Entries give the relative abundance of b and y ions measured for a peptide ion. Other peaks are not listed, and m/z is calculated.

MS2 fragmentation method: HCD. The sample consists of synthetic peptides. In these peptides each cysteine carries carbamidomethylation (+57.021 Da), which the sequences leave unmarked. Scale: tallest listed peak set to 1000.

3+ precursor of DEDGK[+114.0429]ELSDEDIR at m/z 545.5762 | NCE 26
mz[175.119] = 70 [y1]; mz[245.077] = 550 [b2]
mz[288.203] = 400 [y2]; mz[324.153] = 40 [y5²⁺]
mz[360.104] = 120 [b3]; mz[367.669] = 120 [y6²⁺]
mz[394.656] = 40 [b6²⁺]; mz[403.230] = 140 [y3]
mz[417.125] = 20 [b4]; mz[424.211] = 50 [y7²⁺]
mz[451.199] = 50 [b7²⁺]; mz[494.715] = 40 [b8²⁺]
mz[532.273] = 270 [y4]; mz[609.802] = 90 [y9²⁺]
mz[638.312] = 260 [y10²⁺]; mz[647.299] = 530 [y5]
mz[659.263] = 50 [b5]; mz[674.263] = 10 [b11²⁺]
mz[695.826] = 740 [y11²⁺]; mz[734.332] = 1000 [y6]
mz[760.347] = 20 [y12²⁺]; mz[788.306] = 250 [b6]
mz[847.416] = 250 [y7]; mz[901.390] = 90 [b7]
mz[976.458] = 210 [y8]; mz[988.422] = 40 [b8]
mz[1103.449] = 60 [b9]

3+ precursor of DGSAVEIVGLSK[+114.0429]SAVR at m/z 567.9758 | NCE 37
mz[173.056] = 210 [b2]; mz[175.119] = 140 [y1]
mz[260.088] = 170 [b3]; mz[274.187] = 30 [y2]
mz[331.125] = 70 [b4]; mz[345.224] = 60 [y3]
mz[381.217] = 90 [y6²⁺]; mz[430.193] = 20 [b5]
mz[432.257] = 280 [y4]; mz[437.759] = 50 [y7²⁺]
mz[466.270] = 50 [y8²⁺]; mz[515.804] = 70 [y9²⁺]
mz[559.236] = 30 [b6]; mz[674.394] = 170 [y5]
mz[761.426] = 600 [y6]; mz[874.510] = 180 [y7]
mz[931.532] = 1000 [y8]; mz[1030.600] = 530 [y9]
mz[1143.684] = 100 [y10]; mz[1272.727] = 50 [y11]

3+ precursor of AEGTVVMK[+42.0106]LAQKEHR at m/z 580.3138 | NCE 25
mz[201.087] = 160 [b2]; mz[258.108] = 30 [b3]
mz[312.178] = 20 [y2]; mz[359.156] = 50 [b4]
mz[458.225] = 20 [b5]; mz[526.304] = 40 [y8²⁺]
mz[591.824] = 130 [y9²⁺]; mz[641.358] = 340 [y10²⁺]
mz[690.893] = 220 [y11²⁺]; mz[741.417] = 100 [y12²⁺]
mz[768.411] = 20 [y6]; mz[769.927] = 1000 [y13²⁺]
mz[834.448] = 80 [y14²⁺]

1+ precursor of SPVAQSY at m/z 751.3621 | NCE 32
mz[182.081] = 260 [y1]; mz[185.092] = 430 [b2]
mz[269.113] = 170 [y2]; mz[284.160] = 1000 [b3]
mz[355.198] = 900 [b4]; mz[397.172] = 150 [y3]
mz[468.209] = 70 [y4]; mz[483.256] = 520 [b5]
mz[570.288] = 180 [b6]; mz[664.330] = 80 [y6]

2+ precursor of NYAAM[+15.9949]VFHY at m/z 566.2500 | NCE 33
mz[182.081] = 250 [y1]; mz[278.114] = 530 [b2]
mz[319.140] = 1000 [y2]; mz[349.151] = 300 [b3]
mz[392.178] = 40 [y6²⁺]; mz[420.188] = 20 [b4]
mz[427.697] = 20 [y7²⁺]; mz[466.208] = 440 [y3]
mz[509.229] = 10 [y8²⁺]; mz[565.277] = 190 [y4]
mz[712.312] = 170 [y5]; mz[783.349] = 420 [y6]
mz[854.387] = 590 [y7]; mz[1017.450] = 20 [y8]

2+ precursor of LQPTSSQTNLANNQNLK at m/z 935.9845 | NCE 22
mz[242.150] = 90 [b2]; mz[374.240] = 10 [y3]
mz[616.341] = 10 [y5]; mz[730.384] = 30 [y6]
mz[742.373] = 20 [b7]; mz[801.421] = 40 [y7]
mz[815.413] = 1000 [y15²⁺]; mz[879.442] = 10 [y16²⁺]
mz[914.505] = 20 [y8]; mz[1028.548] = 20 [y9]
mz[1070.548] = 20 [b10]; mz[1129.596] = 20 [y10]
mz[1257.655] = 10 [y11]; mz[1344.687] = 20 [y12]
mz[1431.719] = 20 [y13]; mz[1629.819] = 70 [y15]